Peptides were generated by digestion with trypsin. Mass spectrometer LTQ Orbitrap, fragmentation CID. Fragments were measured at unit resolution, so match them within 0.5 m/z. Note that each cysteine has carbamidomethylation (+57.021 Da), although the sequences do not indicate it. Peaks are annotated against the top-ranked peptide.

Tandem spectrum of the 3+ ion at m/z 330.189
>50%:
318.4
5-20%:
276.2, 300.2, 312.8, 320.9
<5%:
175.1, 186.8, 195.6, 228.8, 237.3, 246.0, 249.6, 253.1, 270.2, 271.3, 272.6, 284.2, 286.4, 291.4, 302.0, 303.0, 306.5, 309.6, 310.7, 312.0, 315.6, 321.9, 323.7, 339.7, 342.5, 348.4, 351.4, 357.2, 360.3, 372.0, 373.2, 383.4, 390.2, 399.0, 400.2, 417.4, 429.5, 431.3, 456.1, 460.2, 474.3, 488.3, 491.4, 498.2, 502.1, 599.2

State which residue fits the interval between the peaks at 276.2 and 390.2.
Subtraction gives 114.0, which matches the residue mass of asparagine (N) (114.0).

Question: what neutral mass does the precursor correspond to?
987.545 Da, i.e. (m/z − 1.00728) × 3.

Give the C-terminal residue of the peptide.
R = arginine.

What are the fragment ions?
276.2 = y2, 390.2 = y3, 270.2 = b2, 498.2 = b4, 300.2 = b5++, 357.2 = b6++, 373.2 = y3-NH3

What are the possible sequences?
1) LRLDTNTR (99%)